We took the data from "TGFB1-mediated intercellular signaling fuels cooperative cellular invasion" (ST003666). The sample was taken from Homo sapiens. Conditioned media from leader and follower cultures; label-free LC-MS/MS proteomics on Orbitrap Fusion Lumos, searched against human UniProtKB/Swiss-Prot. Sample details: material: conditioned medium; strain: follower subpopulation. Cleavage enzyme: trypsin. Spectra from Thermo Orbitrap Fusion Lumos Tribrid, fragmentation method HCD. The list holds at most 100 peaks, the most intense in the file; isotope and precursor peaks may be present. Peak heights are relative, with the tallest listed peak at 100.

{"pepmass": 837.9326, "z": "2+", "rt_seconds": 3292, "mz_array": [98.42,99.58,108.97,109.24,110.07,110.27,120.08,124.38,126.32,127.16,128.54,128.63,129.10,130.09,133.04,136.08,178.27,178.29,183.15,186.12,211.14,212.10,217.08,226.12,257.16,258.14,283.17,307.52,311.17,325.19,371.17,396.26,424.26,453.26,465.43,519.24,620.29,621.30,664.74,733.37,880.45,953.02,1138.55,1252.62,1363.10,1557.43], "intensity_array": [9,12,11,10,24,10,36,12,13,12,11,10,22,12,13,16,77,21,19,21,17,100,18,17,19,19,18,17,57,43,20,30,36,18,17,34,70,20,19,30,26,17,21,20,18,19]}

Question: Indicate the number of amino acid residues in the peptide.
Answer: 14 amino acid residues.

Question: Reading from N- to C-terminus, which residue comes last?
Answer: K (lysine).

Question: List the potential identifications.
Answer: LPNVLEEFITDEQK, probability 99%

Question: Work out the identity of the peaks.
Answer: 519.24 y4+, 620.29 y5+, 733.37 y6+, 880.45 y7+, 1138.55 y9+, 211.14 b2+, 325.19 b3+, 424.26 b4+, 129.10 y1-H2O+, 130.09 y1-NH3+, 257.16 y2-H2O+, 258.14 y2-NH3+, 183.15 a2+, 396.26 a4+, 311.17 internal PNV, 120.08 immonium F

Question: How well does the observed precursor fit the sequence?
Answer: Expected m/z 837.9329; deviation -0.3 ppm.

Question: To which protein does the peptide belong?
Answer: Protein FAM9C (FAM9C, Q8IZT9), residues 121 to 134.

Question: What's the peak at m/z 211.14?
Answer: The peak at m/z 211.14 is assigned to b2+, which represents the first 2 residues (LP), charge 1+.